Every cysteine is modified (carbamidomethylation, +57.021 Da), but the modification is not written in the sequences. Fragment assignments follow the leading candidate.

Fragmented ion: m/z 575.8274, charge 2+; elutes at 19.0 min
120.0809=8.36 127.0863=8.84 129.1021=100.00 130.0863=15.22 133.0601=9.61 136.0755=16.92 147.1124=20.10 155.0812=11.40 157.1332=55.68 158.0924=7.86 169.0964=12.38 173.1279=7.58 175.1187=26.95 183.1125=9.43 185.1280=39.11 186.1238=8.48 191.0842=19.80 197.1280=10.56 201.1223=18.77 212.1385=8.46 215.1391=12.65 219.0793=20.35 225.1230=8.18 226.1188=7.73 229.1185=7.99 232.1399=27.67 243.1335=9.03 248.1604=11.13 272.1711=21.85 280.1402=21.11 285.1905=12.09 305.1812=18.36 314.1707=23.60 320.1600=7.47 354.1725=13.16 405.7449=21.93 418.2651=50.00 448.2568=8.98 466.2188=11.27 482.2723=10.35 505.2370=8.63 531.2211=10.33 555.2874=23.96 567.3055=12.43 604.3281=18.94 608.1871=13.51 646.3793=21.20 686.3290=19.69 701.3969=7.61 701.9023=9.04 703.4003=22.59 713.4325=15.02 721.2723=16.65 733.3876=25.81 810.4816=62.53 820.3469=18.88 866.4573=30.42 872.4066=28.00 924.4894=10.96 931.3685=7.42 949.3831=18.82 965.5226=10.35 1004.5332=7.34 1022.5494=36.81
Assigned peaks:
129.1021 y(1)-H2O
418.2651 y(4)
1022.5494 y(10)
866.4573 y(8)
733.3876 b(7)
703.4003 y(7)
147.1124 y(1)
604.3281 y(6)
305.1812 y(3)
136.0755 immonium Y
130.0863 y(1)-NH3
567.3055 precursor-NH3²⁺
169.0964 b(2)-NH3
285.1905 b(3)
248.1604 y(2)
965.5226 y(9)
448.2568 b(4)
186.1238 b(2)
320.1600 GVY internal
1004.5332 b(10)
What it could be:
1) KGVYVADIGTK, probability 0.99
Modifications: none | Elemental formula: C52H87N13O16 | Calculated monoisotopic mass: 1149.6394 Da | Mass error: +0.8 ppm | Backbone bonds with an ion: 9 of 10 | Observed mass: 1149.640 Da | Stretches of unproven order: A6-D7

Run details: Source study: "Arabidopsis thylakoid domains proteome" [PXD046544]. The analysed material came from Arabidopsis thaliana. Conditions of this sample: strain: Col-0; genotype: wild type; material: thylakoid grana fraction. Protein cleavage by trypsin. The spectra come from Q Exactive, and fragmentation was by HCD.